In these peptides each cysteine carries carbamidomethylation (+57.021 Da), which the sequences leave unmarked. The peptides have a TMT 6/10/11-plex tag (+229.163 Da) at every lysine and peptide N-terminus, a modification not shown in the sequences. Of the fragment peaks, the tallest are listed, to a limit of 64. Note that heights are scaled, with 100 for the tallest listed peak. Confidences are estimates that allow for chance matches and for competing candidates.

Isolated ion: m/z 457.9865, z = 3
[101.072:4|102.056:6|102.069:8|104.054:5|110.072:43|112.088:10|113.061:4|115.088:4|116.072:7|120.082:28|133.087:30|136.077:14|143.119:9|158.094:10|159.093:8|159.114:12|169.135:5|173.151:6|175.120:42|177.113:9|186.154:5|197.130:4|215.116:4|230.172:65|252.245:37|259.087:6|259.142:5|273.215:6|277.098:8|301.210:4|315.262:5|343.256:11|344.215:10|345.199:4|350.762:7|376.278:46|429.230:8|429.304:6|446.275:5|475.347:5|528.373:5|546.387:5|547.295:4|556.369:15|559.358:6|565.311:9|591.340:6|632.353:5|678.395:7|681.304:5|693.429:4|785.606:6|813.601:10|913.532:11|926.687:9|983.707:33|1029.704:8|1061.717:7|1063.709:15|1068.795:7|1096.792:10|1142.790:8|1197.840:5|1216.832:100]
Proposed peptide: IKLLGITR (firm)
Chemical formula: C58[13C]8H120N14[15N]2O14 | Precursor mass error: -0.2 ppm | Backbone bonds with an ion: 7 of 7 | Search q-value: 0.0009 | Protein: Homoserine dehydrogenase (thrA, Q0K9F8)
Assignments: imm. R-NH3 = 112.088, y1-NH3 = 158.094, y1 = 175.120, intact tag = 230.172, y2-NH3 = 259.142, a1 = 315.262, b1 = 343.256, b2^2 = 350.762, y4 = 446.275, y5 = 559.358, a3 = 785.606, b3 = 813.601, b4 = 926.687, b5 = 983.707, y7 = 1029.704, a6 = 1068.795, b6 = 1096.792, b7 = 1197.840

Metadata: Sample species: Cupriavidus necator H16. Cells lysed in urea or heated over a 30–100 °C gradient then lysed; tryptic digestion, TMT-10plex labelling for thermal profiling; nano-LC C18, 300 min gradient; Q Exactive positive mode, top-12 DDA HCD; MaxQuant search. Sample details: strain: H16; material: cells. Protein cleavage by trypsin. What were the spectra measured on? Q Exactive. Fragment m/z values are singly charged equivalents where a charge could be assigned, and as recorded otherwise.